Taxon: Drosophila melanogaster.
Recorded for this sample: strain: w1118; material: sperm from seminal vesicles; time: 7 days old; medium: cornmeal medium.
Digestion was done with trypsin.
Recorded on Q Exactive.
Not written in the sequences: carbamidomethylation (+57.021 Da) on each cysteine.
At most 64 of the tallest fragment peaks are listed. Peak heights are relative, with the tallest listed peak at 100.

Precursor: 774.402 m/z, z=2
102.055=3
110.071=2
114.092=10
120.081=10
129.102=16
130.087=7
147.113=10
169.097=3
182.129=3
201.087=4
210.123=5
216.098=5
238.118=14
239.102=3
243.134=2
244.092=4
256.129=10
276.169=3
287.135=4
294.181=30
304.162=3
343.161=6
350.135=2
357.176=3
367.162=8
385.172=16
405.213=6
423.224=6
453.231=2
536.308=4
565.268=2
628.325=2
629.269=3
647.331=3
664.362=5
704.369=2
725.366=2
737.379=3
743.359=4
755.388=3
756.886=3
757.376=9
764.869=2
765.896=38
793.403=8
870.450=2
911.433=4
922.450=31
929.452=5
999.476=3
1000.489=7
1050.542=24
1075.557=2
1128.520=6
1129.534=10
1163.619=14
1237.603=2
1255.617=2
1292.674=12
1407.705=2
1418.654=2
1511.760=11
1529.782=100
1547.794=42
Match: [Acetyl]-VNELKEEQLEFK - 0.85
PTMs: acetylation on the N-terminus | Elemental formula: C69H110N16O24 | Matched intensity: 62% | Bond coverage: 10 of 11 | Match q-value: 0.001
Annotated peaks: 1547.794 precursor; 765.896 precursor-NH3++; 922.450 y7; 294.181 y2; 1050.542 y8; 385.172 b3; 129.102 y1-H2O; 238.118 b2-H2O; 1163.619 y9; 1292.674 y10; 147.113 y1; 114.092 a1; 256.129 b2; 120.081 F immonium; 793.403 y6; 367.162 b3-H2O; 130.087 y1-NH3; 423.224 y3; 405.213 y3-H2O; 664.362 y5; 216.098 int NE-CO; 244.092 int NE; 536.308 y4; 357.176 a3; 755.388 b6; 737.379 b6-H2O; 276.169 y2-H2O; 647.331 y5-NH3; 239.102 b2-NH3; 102.055 E immonium; 1237.603 b10-NH3; 243.134 int EL